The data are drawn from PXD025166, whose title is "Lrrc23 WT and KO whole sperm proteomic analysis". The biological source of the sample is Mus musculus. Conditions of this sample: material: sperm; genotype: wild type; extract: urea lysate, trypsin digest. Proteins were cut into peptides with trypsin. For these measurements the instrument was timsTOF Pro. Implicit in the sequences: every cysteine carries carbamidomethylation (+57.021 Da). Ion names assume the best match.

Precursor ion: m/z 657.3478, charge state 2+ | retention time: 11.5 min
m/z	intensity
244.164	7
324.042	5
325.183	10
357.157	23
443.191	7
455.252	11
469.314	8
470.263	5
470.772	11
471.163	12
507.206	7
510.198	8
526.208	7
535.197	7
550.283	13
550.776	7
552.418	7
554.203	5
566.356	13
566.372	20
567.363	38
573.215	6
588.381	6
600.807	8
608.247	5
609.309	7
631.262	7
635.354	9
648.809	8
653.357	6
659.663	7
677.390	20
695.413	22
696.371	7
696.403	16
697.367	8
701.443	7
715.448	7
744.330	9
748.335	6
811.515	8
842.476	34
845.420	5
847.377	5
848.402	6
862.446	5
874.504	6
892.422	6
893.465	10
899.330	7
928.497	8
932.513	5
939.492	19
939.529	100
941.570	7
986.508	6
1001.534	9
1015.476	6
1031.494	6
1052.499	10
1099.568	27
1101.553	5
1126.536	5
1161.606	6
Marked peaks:
  244.164 y(2)
  469.314 y(4)
  566.372 y(5)
  695.413 y(6)
  842.476 y(7)
  939.529 y(8)
  470.263 y(8)^2
  1099.568 y(9)
  550.283 y(9)^2
  600.807 y(10)^2
  748.335 b(6)
  677.390 y(6)-H2O
  357.157 b(3)-H2O
  696.371 int(PFEPPK)
Top hit: LTCPFEPPKPK
Est. probability: 99%
Lower-ranked matches: none close
Elemental formula: C61H96N14O16S | Calculated monoisotopic mass: 1312.6849 Da | Precursor error: -3.0 ppm | Explained intensity: 42% | Backbone bonds with an ion: 8 of 10 | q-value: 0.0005 | Observed mass: 1312.681 Da | Cleavage: one end was not made by the enzyme | Order not shown by the fragments: P8-K9, P10-K11